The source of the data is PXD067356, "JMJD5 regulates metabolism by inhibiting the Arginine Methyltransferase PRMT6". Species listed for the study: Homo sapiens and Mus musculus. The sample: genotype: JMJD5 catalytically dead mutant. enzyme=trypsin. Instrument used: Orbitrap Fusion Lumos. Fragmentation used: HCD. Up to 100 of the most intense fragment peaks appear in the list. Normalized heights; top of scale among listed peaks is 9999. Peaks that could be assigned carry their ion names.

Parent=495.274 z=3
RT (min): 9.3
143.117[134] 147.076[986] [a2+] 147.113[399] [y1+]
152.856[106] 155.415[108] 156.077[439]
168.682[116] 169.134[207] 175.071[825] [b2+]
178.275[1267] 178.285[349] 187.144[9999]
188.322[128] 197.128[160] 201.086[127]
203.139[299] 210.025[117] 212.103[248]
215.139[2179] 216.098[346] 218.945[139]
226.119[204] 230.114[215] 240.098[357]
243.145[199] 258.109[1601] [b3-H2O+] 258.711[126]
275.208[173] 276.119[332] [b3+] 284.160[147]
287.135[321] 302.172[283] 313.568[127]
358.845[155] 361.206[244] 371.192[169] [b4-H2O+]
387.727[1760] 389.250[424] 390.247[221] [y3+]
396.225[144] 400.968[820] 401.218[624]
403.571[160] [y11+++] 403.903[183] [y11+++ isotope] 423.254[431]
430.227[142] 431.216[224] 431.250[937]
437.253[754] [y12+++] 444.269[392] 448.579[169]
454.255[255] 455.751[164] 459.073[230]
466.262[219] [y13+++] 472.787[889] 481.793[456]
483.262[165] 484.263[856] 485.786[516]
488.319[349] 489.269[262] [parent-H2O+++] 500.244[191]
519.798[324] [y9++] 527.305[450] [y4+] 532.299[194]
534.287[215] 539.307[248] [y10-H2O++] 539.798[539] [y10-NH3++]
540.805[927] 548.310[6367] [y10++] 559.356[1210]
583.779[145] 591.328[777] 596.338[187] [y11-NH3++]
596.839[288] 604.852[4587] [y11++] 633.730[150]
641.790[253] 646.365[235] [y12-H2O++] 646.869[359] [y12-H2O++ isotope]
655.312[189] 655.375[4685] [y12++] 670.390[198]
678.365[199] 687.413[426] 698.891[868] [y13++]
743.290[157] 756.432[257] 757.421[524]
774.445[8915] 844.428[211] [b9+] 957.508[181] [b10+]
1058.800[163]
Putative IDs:
1. SSTLGGRGQLHSRK: 99%
Molecular formula: C60H106N24O20; Explained intensity: 36%; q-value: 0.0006; Measured neutral mass: 1482.800 Da; Order not fixed by the main ion series: G6-Q9, S12-R13
Another precursor seems to contribute: TISQAVNKK/2 at m/z 494.79, with b2+ = 215.14; y2+ = 275.21; b3+ = 302.17; y3+ = 389.25; b4+ = 430.23; y4+ = 488.32; y5+ = 559.36; y6+ = 687.41; y7+ = 774.45